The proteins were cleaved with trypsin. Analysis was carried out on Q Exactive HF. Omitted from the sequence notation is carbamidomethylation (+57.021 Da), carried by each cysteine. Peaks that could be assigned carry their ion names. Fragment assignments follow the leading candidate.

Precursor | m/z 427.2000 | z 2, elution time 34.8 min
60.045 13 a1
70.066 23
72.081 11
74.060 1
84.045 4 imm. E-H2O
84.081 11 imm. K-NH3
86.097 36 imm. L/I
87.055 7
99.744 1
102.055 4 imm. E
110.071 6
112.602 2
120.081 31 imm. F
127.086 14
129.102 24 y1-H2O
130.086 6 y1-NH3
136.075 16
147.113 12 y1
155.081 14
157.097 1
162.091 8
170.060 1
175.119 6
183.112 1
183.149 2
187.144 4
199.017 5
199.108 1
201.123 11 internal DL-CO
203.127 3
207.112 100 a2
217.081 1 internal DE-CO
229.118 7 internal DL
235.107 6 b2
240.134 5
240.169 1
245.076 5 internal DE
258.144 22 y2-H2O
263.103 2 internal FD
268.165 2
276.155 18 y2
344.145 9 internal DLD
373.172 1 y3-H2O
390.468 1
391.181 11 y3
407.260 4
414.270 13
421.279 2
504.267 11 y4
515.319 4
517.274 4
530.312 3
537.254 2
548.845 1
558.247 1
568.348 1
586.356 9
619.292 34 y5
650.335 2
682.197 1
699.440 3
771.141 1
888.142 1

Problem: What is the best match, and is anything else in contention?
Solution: SFDLDEK 99%
Looks chimeric with: GPLATPIGK [z=2] - b2 at 155.081 | b3 at 268.165 | y4 at 414.270 | y5 at 515.319 | y6 at 586.356 | y7 at 699.440